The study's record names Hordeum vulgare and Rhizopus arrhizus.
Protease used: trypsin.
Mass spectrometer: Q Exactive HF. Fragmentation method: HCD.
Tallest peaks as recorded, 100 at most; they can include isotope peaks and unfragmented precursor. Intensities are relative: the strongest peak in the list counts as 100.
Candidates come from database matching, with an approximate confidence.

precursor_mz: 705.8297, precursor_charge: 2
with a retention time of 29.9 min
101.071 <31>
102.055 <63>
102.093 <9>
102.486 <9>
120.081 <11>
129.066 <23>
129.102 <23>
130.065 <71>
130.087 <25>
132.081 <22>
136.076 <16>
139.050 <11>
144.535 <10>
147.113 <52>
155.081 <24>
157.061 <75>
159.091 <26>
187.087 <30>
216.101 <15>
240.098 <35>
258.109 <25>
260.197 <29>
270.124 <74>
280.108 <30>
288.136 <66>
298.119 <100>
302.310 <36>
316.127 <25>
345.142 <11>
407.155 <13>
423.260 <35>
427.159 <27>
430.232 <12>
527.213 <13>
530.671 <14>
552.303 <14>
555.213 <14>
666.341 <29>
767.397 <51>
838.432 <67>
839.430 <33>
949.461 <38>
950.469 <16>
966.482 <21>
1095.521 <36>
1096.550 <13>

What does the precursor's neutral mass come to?
In daltons, 1409.645, from (m/z − 1.00728) × 2.

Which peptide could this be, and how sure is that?
EWEQATNEYLK 0.99

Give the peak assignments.
- imm Q, 101.071
- a1, 102.055
- y1-18, 129.102
- y1-17, 130.087
- imm Y, 136.076
- y1, 147.113
- imm W, 159.091
- EQ-18 internal, 240.098
- EQ internal, 258.109
- y2, 260.197
- a2, 288.136
- b2-18, 298.119
- b2, 316.127
- TNE internal, 345.142
- NEY internal, 407.155
- y3, 423.260
- b3-18, 427.159
- y4, 552.303
- b4-18, 555.213
- y5, 666.341
- y6, 767.397
- y7, 838.432
- y7 M+1, 839.430
- y8-17, 949.461
- y8-17 M+1, 950.469
- y8, 966.482
- y9, 1095.521

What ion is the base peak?
The peak at m/z 298.119 is assigned to b2-18, which represents the first 2 residues (EW), charge 1+ after loss of water.